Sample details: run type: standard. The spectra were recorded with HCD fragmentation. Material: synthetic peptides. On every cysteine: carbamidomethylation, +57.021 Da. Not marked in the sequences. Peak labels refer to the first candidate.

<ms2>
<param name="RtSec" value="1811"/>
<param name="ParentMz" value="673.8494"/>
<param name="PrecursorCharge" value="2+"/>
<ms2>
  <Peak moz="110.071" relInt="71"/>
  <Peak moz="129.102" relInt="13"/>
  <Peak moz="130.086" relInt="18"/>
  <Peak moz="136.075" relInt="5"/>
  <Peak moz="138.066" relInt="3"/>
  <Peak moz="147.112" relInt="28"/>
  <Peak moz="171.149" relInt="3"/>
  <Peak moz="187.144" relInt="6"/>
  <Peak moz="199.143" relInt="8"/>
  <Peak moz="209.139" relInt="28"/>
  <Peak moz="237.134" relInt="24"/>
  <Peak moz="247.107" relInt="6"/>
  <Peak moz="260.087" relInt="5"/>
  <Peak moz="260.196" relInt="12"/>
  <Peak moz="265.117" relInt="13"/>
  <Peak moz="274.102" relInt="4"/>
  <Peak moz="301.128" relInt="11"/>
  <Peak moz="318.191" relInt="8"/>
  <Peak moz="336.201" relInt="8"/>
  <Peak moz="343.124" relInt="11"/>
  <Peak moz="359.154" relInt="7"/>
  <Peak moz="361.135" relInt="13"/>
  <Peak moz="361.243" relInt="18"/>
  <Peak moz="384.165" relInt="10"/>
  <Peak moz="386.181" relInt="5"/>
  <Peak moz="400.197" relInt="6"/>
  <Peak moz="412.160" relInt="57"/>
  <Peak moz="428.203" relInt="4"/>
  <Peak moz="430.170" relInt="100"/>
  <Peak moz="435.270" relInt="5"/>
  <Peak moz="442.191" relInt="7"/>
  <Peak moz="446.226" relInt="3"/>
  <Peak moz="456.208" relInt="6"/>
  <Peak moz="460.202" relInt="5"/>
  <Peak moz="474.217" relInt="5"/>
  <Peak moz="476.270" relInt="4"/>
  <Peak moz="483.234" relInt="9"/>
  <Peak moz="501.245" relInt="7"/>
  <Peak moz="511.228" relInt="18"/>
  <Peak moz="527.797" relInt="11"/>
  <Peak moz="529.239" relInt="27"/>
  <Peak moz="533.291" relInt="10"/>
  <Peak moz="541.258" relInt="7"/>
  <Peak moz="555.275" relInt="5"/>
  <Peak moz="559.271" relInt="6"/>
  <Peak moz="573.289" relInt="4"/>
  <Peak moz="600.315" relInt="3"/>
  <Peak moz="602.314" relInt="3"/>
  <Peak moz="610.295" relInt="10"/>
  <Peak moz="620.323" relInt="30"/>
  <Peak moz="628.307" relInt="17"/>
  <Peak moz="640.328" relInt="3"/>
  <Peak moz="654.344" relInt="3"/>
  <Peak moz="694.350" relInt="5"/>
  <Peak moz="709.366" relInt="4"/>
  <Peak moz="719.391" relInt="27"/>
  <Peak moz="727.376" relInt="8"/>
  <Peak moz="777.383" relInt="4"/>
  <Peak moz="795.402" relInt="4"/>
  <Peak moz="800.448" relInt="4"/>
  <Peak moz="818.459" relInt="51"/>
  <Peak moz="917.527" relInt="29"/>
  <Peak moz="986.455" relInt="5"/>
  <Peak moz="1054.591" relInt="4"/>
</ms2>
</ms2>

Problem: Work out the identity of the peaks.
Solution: 147.112 is y1 +K, 260.196 is y2 +I, 361.243 is y3 +T, 476.270 is y4 +D, 533.291 is y5 +G, 620.323 is y6 +S, 719.391 is y7 +V, 818.459 is y8 +V, 917.527 is y9 +V, 1054.591 is y10 +H, 527.797 is y10^2, 430.170 is b3 +EYH, 529.239 is b4 +V, 628.307 is b5 +V, 727.376 is b6 +V, 986.455 is b9 +SGD, 129.102 is y1-18, 130.086 is y1-17, 602.314 is y6-18, 800.448 is y8-18, 412.160 is b3-18, 511.228 is b4-18, 610.295 is b5-18, 709.366 is b6-18, 265.117 is a2, 501.245 is a4, 600.315 is a5, 171.149 is int. VV-28, 199.143 is int. VV, 209.139 is int. HV-28, 237.134 is int. HV, 260.087 is int. SGD, 274.102 is int. GDT, 301.128 is int. YH, 336.201 is int. HVV, 359.154 is int. VSGD, 361.135 is int. SGDT, 400.197 is int. YHV, 435.270 is int. HVVV, 110.071 is imm. H, 136.075 is imm. Y

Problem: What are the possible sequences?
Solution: EYHVVVSGDTIK [99%]